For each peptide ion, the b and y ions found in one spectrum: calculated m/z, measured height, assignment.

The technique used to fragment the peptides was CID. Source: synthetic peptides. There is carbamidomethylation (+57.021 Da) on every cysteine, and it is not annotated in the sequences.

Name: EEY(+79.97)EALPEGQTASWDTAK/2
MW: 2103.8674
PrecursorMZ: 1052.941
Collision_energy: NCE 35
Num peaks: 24
434.225 2 y4+
502.122 3 b3+
620.304 2 y5+
631.165 1 b4+
702.202 4 b5+
707.336 4 y6+
778.373 3 y7+
815.286 20 b6+
879.421 3 y8+
923.898 4 y16++
988.420 12 y17++
1007.479 4 y9+
1041.381 4 b8+
1064.501 3 y10+
1098.403 1 b9+
1193.543 2 y11+
1226.461 2 b10+
1290.596 100 y12+
1327.509 1 b11+
1398.546 2 b12+
1403.680 6 y13+
1474.717 2 y14+
1603.760 1 y15+
1671.657 1 b14+

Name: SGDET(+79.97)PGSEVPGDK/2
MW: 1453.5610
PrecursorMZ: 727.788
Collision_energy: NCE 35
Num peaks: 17
260.088 2 b3+
262.140 2 y2+
319.161 5 y3+
389.130 2 b4+
416.214 100 y4+
443.219 1 y9++
515.282 11 y5+
570.144 2 b5+
598.248 2 y11++
644.325 4 y6+
655.761 4 y12++
788.378 2 y8+
885.431 29 y9+
940.293 3 b9+
1039.362 32 b10+
1066.445 5 y10+
1308.463 2 b13+

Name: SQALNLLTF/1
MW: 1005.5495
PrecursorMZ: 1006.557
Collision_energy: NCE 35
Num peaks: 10
400.219 2 b4+
493.302 1 y4+
514.262 9 b5+
607.345 11 y5+
627.346 40 b6+
720.429 20 y6+
740.430 100 b7+
791.466 13 y7+
841.478 91 b8+
919.525 1 y8+